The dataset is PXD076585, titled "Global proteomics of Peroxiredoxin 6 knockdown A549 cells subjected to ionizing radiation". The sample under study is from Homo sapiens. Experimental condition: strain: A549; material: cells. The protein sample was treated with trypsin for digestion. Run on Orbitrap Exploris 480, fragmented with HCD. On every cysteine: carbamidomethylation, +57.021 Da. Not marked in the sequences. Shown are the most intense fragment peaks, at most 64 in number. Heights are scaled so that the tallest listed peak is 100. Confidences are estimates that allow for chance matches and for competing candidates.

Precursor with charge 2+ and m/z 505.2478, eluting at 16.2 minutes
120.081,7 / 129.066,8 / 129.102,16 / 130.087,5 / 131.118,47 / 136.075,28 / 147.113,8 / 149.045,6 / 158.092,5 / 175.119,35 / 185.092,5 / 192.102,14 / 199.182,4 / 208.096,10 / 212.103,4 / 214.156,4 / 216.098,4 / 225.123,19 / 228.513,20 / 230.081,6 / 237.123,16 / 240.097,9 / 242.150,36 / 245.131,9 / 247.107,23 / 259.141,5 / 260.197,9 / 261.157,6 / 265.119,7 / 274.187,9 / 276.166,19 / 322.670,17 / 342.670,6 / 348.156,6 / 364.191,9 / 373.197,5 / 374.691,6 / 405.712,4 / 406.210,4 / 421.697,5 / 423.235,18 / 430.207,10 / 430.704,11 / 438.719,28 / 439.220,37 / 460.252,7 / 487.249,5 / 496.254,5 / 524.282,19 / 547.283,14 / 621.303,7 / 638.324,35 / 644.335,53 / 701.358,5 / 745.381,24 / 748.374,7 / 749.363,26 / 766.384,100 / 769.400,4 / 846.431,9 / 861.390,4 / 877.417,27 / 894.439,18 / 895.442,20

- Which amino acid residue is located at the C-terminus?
  Arginine (R).

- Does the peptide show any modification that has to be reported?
  The answer is no.

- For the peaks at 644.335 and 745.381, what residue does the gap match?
  A gap of 101.046 fits threonine (T), residue mass 101.048.

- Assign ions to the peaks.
  y_1 175.119
y_2 274.187
y_4 460.252
y_5 547.283
y_6 644.335
y_6 2+ 322.670
y_7 745.381
y_7 2+ 373.197
y_8 846.431
b_2 265.119
y_1-NH3 158.092
y_7-H2O 2+ 364.191
b_2-H2O 247.107
b_3-H2O 348.156
a_2 237.123
immonium Y 136.075

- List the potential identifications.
  YTTPSGEVR
Est. probability: 0.99
Likely co-fragmented peptide: IQQNTFTR, 2+, precursor 504.27. Ions: b_2 242.150, y_2 276.166, y_3 423.235, y_4 524.282, y_5 638.324, y_6 766.384, y_7 894.439